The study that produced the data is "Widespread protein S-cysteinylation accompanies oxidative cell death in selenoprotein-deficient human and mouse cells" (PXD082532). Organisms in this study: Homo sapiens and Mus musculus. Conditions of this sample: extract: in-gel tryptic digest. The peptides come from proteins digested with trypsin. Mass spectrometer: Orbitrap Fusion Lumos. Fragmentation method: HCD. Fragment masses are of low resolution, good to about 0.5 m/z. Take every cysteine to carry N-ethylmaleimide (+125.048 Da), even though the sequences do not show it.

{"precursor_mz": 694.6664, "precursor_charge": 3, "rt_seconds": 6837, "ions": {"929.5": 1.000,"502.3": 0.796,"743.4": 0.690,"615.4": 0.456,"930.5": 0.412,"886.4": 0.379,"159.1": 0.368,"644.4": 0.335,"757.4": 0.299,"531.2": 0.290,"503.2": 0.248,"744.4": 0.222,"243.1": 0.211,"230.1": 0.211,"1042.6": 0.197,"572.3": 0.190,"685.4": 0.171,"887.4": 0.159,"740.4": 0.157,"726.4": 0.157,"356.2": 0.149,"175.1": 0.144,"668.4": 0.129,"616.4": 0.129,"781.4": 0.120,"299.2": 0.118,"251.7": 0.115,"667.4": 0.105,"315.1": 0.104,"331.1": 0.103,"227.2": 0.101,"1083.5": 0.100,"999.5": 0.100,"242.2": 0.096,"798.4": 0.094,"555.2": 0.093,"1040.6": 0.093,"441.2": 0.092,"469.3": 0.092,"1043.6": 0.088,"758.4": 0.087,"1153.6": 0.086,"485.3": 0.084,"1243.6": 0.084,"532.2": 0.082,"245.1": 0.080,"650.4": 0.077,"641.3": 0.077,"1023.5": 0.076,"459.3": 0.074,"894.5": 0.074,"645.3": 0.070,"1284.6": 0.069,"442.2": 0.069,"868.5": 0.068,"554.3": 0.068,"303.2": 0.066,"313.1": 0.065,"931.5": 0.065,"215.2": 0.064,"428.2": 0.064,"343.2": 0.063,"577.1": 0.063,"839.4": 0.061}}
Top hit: YYGGAEVVDEIELLCQR (prob. 0.99)
Mods: only the fixed ones
Monoisotopic mass: 2080.9776 Da
Mass error: -0.1 ppm
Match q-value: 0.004
Residues the ladder does not order: Y1-G4, A5-E6, D9-E10
Marked peaks:
m/z 175.1: y1
m/z 299.2: a2
m/z 303.2: y2
m/z 356.2: a3
m/z 441.2: b4
m/z 531.2: y3
m/z 532.2: y3 iso1
m/z 641.3: b6
m/z 644.4: y4
m/z 645.3: y4 iso1
m/z 740.4: b7
m/z 757.4: y5
m/z 758.4: y5 iso1
m/z 839.4: b8
m/z 868.5: y6-H2O
m/z 886.4: y6
m/z 887.4: y6 iso1
m/z 999.5: y7
m/z 1083.5: b10
m/z 1243.6: y9